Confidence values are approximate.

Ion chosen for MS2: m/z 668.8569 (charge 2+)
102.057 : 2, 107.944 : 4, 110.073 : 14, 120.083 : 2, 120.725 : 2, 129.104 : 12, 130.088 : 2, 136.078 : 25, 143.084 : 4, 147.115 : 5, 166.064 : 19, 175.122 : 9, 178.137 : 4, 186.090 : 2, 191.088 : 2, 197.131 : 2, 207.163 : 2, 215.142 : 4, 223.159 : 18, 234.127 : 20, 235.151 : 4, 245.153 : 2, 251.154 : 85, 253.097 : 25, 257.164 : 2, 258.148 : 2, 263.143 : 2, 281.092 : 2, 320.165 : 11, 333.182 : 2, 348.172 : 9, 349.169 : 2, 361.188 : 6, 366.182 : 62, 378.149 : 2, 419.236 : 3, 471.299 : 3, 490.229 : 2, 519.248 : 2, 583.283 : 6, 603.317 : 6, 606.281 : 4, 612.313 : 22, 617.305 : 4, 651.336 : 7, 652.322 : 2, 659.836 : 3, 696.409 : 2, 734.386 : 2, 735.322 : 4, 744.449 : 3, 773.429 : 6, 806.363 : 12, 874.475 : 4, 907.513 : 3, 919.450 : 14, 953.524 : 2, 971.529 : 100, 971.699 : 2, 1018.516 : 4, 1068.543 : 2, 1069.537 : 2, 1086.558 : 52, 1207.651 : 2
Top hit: LHDPTGIIEGER
Confidence: very high
Other candidates: none found
Formula: C57H93N17O20; Monoisotopic mass: 1335.6783 Da; Explained intensity: 66%; Bonds covered: 9 of 11; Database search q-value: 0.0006; Observed mass: 1335.699 Da
Assigned peaks: 971.529 -> y9; 251.154 -> b2; 366.182 -> b3; 1086.558 -> y10; 253.097 -> internal HD; 612.313 -> y11 2+; 223.159 -> a2; 110.073 -> imm H; 175.122 -> y1; 348.172 -> b3-H2O; 361.188 -> y3; 603.317 -> y5; 773.429 -> y7; 874.475 -> y8; 490.229 -> y4; 1069.537 -> y10-NH3; 953.524 -> y9-H2O; 734.386 -> b7; 102.057 -> imm E; 1068.543 -> y10-H2O

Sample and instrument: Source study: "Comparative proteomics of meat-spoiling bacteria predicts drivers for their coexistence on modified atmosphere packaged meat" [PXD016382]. The sample was digested using trypsin. Tandem mass spectra were obtained on Q Exactive HF-X by means of HCD fragmentation.